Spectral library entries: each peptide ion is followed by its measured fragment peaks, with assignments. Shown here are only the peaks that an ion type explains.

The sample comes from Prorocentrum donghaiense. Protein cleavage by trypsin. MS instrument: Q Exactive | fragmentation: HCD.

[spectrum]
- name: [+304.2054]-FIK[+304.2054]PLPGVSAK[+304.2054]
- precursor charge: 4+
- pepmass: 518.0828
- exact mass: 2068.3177
# m/z	INTENSITY	annotation
424.279	12	a1
451.315	62	y1
452.274	71	b1
499.331	100	b3 2+
522.353	21	y2
565.361	17	b2
604.401	35	b5 2+
609.383	34	y3
644.411	14	b6-NH3 2+
862.520	12	y6
Probability correct: 0.90

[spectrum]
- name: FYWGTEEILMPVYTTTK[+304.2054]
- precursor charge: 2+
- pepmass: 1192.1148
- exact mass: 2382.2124
# m/z	INTENSITY	annotation
136.076	37	Y immonium
159.092	91	W immonium
169.133	19	internal-PV-CO
197.128	20	internal-PV
231.097	10	internal-TE
259.092	16	internal-EE
283.145	38	a2
305.209	15	cleaved tag
311.139	18	b2
350.150	17	internal-YW
372.176	11	internal-EEI
417.161	12	internal-GTEE
451.315	58	y1
552.363	23	y2
554.243	15	b4
653.409	30	y3
754.457	30	y4
766.316	11	b6-H2O
913.371	11	b7
917.526	23	y5
1113.642	100	y7
1244.684	27	y8
1357.773	15	y9
Probability correct: 0.99